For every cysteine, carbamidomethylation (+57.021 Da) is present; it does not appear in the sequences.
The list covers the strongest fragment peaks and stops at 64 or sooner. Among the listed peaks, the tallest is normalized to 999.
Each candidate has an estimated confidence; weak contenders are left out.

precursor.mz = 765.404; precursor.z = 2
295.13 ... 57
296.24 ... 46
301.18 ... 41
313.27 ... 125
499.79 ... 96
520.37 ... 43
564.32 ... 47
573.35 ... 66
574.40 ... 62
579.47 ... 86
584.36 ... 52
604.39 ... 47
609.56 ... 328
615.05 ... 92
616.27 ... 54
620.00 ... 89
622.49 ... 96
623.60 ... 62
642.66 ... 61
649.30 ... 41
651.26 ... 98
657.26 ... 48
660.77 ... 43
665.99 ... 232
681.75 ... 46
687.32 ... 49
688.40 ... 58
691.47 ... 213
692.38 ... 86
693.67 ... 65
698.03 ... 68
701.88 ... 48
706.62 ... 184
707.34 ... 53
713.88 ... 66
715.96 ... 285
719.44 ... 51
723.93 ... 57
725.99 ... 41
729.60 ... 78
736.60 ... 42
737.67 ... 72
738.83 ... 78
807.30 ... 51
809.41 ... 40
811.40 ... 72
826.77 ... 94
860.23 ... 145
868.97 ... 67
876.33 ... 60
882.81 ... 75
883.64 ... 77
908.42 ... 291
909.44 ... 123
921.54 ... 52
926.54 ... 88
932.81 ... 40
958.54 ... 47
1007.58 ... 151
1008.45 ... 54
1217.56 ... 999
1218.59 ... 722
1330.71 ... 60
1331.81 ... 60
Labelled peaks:
564.32	y4+
807.30	y6+
908.42	y7+
1007.58	y8+
1217.56	y10+
609.56	y10++
1330.71	y11+
665.99	y11++
313.27	b3+
622.49	b6+
604.39	b6-H2O+
706.62	b7-NH3+
909.44	y7+ isotope
1008.45	y8+ isotope
1218.59	y10+ isotope
1331.81	y11+ isotope
Sequence: AKIPLVTNEECQK (very strong, 99%)
Calculated monoisotopic mass: 1528.7919 Da
Matched intensity: 51%
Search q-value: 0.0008

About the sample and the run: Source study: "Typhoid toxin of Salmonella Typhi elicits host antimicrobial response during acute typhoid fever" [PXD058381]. Species of origin: Homo sapiens. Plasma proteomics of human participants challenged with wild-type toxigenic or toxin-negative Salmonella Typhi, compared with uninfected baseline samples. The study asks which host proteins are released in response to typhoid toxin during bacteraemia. Sample details: material: blood plasma, immunodepleted of 14 abundant proteins. Protease used: trypsin. Fragmentation was carried out by CID, with LTQ Orbitrap Elite as the instrument. Fragment m/z values are accurate only to about 0.5.